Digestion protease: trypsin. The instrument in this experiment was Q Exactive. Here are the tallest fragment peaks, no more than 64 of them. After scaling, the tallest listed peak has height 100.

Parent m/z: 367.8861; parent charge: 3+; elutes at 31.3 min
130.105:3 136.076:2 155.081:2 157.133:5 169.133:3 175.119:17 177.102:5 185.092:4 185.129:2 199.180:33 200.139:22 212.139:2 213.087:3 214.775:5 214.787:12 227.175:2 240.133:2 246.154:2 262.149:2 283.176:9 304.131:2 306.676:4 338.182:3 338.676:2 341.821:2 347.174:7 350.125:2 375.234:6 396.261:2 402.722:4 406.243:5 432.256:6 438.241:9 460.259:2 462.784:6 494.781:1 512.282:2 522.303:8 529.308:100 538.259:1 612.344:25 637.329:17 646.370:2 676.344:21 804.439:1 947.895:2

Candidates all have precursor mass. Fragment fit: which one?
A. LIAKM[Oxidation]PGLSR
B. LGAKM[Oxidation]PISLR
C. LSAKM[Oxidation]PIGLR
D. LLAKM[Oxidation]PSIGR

A, which is LIAKM[Oxidation]PGLSR.

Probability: 99%
Annotation:
155.081  int. PG
157.133  int. IA-28
175.119  y1
185.129  int. IA
199.180  a2
200.139  int. AK
227.175  b2
262.149  y2
306.676  y6-64^2
338.676  y6^2
347.174  int. AKM[Oxidation]
375.234  y3
402.722  y7^2
406.243  y8-64^2
432.256  y4
438.241  y8^2
460.259  int. IAKM[Oxidation]
462.784  y9-64^2
494.781  y9^2
512.282  y5-17
529.308  y5
612.344  y6-64
676.344  y6
804.439  y7